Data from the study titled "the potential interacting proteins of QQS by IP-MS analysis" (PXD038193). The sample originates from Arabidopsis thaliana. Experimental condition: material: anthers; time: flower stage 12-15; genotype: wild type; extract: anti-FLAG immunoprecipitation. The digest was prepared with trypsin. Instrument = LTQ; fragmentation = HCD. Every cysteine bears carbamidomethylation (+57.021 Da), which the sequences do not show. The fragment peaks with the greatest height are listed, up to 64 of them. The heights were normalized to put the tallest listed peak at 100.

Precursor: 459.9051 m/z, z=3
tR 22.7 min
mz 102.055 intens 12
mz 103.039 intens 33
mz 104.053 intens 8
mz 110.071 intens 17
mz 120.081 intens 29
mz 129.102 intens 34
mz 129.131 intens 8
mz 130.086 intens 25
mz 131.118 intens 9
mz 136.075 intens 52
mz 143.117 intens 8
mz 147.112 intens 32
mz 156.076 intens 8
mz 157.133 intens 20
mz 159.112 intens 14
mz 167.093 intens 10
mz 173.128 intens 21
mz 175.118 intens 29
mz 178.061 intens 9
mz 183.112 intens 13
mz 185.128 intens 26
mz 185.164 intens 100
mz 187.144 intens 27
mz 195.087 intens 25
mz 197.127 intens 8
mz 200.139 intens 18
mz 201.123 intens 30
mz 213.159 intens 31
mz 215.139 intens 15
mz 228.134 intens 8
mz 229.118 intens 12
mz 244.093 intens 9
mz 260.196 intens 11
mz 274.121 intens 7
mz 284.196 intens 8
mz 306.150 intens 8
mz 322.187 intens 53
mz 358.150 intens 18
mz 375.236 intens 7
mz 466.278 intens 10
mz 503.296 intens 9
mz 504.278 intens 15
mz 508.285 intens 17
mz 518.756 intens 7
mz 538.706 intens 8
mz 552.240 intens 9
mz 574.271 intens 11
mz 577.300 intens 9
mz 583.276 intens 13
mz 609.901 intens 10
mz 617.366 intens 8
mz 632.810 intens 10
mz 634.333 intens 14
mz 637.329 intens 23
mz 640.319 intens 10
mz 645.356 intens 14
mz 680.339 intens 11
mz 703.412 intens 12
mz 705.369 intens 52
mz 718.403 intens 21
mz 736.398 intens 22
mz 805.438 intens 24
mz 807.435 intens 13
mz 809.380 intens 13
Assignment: LVENLEKDDFR
Estimated confidence: confident, 99%
Theoretical neutral mass: 1376.6936 Da | Error: -0.1 ppm | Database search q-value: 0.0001 | Protein: Probable aldo-keto reductase 4 (At1g60710, Q93ZN2) | Protein's organism: Arabidopsis thaliana | Precursor neutral mass: 1376.693 Da
Peak identities:
m/z 102.06: imm. E
m/z 120.08: imm. F
m/z 175.12: y1
m/z 185.16: a2
m/z 213.16: b2
m/z 322.19: y2
m/z 518.76: y8^2+
m/z 552.24: y4
m/z 574.27: y9-H2O^2+
m/z 583.28: y9^2+
m/z 632.81: y10^2+
m/z 680.34: y5
m/z 809.38: y6